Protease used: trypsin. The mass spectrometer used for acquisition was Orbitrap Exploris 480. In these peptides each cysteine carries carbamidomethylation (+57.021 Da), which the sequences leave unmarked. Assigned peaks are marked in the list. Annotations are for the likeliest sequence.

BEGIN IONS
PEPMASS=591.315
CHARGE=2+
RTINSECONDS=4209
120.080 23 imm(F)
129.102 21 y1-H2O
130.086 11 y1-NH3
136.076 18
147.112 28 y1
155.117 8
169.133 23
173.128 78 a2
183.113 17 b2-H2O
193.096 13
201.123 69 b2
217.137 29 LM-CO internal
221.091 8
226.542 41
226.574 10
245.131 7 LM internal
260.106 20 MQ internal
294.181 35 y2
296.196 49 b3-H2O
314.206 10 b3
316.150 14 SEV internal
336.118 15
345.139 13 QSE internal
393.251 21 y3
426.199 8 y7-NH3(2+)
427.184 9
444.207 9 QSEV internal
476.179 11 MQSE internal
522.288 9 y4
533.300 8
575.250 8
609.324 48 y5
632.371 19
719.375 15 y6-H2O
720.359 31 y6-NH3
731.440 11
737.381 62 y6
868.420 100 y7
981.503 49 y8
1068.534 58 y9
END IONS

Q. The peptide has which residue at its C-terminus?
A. That is lysine (K).

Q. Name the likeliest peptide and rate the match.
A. LSLMQSEVFK
Confidence: 0.99
Likely also present: GYDLVVLSTGR, charge 2, m/z 590.32; its peaks: b2 221.091, b3 336.118, y5 533.300, y6 632.371, y7 731.440